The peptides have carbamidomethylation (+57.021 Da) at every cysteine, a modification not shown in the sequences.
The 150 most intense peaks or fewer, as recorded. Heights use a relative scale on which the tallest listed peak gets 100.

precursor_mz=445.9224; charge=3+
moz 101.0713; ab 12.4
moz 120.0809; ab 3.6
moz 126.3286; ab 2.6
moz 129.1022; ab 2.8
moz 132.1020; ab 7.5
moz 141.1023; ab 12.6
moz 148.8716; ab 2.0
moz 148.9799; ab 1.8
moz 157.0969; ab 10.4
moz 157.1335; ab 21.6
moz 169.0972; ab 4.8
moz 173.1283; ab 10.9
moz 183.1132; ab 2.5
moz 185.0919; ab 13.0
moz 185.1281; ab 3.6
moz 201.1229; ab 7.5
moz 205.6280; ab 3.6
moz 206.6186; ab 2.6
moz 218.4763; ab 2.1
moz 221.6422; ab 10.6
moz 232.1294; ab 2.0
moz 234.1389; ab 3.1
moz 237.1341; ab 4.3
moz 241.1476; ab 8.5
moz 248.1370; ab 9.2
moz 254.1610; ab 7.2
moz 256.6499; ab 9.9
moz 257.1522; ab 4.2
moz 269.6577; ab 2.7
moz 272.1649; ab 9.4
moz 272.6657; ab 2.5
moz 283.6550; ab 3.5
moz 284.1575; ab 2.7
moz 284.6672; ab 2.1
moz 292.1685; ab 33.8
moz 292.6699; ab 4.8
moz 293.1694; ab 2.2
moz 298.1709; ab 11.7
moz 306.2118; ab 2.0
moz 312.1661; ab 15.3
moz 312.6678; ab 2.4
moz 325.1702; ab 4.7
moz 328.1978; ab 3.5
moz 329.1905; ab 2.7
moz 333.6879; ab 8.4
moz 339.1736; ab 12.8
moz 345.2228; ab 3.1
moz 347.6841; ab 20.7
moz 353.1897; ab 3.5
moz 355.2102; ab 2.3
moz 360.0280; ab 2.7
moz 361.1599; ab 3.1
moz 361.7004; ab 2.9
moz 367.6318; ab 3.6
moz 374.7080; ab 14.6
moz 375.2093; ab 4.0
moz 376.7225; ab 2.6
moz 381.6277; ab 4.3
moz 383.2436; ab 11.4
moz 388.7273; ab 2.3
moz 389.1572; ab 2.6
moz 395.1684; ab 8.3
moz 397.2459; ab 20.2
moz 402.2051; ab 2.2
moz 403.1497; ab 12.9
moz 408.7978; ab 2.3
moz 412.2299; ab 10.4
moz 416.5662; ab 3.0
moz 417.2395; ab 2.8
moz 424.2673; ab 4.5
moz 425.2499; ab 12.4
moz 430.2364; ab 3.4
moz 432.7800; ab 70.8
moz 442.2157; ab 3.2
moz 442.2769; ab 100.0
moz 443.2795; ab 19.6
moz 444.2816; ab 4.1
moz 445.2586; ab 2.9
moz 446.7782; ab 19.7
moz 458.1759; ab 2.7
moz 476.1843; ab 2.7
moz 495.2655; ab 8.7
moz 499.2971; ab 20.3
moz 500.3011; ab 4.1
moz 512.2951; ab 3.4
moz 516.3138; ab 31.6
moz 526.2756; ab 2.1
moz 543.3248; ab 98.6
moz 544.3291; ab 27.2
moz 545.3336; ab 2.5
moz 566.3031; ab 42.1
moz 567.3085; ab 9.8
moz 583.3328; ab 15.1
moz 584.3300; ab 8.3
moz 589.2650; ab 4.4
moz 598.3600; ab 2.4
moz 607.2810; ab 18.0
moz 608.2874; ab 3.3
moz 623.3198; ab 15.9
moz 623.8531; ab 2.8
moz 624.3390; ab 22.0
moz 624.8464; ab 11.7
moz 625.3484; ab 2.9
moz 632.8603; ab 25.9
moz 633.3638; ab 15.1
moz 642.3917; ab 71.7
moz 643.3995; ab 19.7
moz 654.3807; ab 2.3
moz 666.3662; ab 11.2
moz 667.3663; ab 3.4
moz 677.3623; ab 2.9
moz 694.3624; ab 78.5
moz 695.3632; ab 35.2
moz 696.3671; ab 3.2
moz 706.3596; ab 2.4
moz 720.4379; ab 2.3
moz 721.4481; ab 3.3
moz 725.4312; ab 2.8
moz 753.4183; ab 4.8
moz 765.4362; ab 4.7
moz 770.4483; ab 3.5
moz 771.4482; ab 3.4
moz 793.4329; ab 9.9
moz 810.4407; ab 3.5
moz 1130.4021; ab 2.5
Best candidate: APRSPGQVTPRGL
Confidence: almost certain, 99%
Mods: none
Calculated monoisotopic mass: 1334.7419 Da
Precursor error: +2.6 ppm
Share of listed intensity explained: 61%
Cleavages seen: 9 of 12
From protein: Uncharacterized protein LINC03040 (LINC03040, Q8N319)
Location: 152-164
Taxon: Homo sapiens
Measured neutral mass: 1334.745 Da
Annotation: Q immonium at 101.07; y1 at 132.10; a2 at 141.10; internal-SP-CO at 157.10; b2 at 169.10; internal-VT-CO at 173.13; internal-VT-H2O at 183.11; internal-SP at 185.09; internal-VT at 201.12; b4(2+) at 206.62; y4(2+) at 221.64; internal-PR at 254.16; y5(2+) at 272.16; y5(2+) isotope at 272.67; b6(2+) at 283.66; b6(2+) isotope at 284.16; y3-NH3 at 328.20; b7-NH3(2+) at 339.17; y3 at 345.22; b7(2+) at 347.68; internal-TPR at 355.21; y7-H2O(2+) at 376.72; b4 at 412.23; y4-H2O at 424.27; y4-NH3 at 425.25; y4 at 442.28; y4 isotope at 443.28; y4 2nd isotope at 444.28; internal-PRSPG at 495.27; y5 at 543.32; y5 isotope at 544.33; y5 2nd isotope at 545.33; b6 at 566.30; b6 isotope at 567.31; y12-H2O(2+) at 623.85; y12-NH3(2+) at 624.34; y12-NH3(2+) isotope at 624.85; y12-NH3(2+) 2nd isotope at 625.35; y12(2+) at 632.86; y12(2+) isotope at 633.36; y6 at 642.39; y6 isotope at 643.40; a7 at 666.37; a7 isotope at 667.37; b7 at 694.36; b7 isotope at 695.36; b7 2nd isotope at 696.37; y7-NH3 at 753.42; a8 at 765.44; y7 at 770.45; y7 isotope at 771.45; b8 at 793.43; y8-NH3 at 810.44

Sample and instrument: The sample originates from Homo sapiens. Sample conditions: strain: JY; material: cells; extract: HLA class I bound peptides (immunoprecipitation); method: Q Exactive. Fragmented by HCD.